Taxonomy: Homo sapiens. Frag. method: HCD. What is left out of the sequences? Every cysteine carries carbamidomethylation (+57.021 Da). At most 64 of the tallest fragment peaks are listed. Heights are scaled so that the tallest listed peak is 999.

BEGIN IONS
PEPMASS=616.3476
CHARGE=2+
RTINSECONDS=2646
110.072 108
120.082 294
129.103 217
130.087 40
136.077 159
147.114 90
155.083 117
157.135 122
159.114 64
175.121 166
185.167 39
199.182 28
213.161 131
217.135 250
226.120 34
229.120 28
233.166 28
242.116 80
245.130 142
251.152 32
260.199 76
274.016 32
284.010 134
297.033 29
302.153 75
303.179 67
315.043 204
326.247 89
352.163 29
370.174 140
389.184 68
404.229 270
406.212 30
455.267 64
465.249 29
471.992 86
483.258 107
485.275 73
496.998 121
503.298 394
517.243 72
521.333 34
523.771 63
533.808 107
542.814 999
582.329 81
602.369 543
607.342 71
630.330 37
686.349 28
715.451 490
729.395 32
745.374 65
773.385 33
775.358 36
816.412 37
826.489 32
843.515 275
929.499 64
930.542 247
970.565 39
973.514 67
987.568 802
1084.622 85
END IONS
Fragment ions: y1 = 175.121, y2 = 303.179, y3 = 404.229, y4 = 503.298, y5 = 602.369, y6 = 715.451, y7 = 843.515, y8 = 930.542, y9 = 987.568, y10 = 1084.622, y10++ = 542.814, b2 = 245.130, b3 = 302.153, b4 = 389.184, b5 = 517.243, b6 = 630.330, b7 = 729.395, y7-NH3 = 826.489, y10-H2O++ = 533.808, a2 = 217.135, precursor-H2O++ = 607.342, PG internal = 155.083, LV-CO internal = 185.167, LV internal = 213.161, PGS internal = 242.116, PGSQ internal = 370.174, PGSQL internal = 483.258, PGSQLV internal = 582.329, imm F = 120.082
Peptide call: FPGSQLVVTQR (99%)
Calculated monoisotopic mass: 1230.6721 Da
Precursor mass error: +7.0 ppm
Share of listed intensity explained: 72%
Bond coverage: 10 of 10
Protein match: Doublecortin domain-containing protein 2B (DCDC2B, A2VCK2)
Organism: Homo sapiens
Observed mass: 1230.681 Da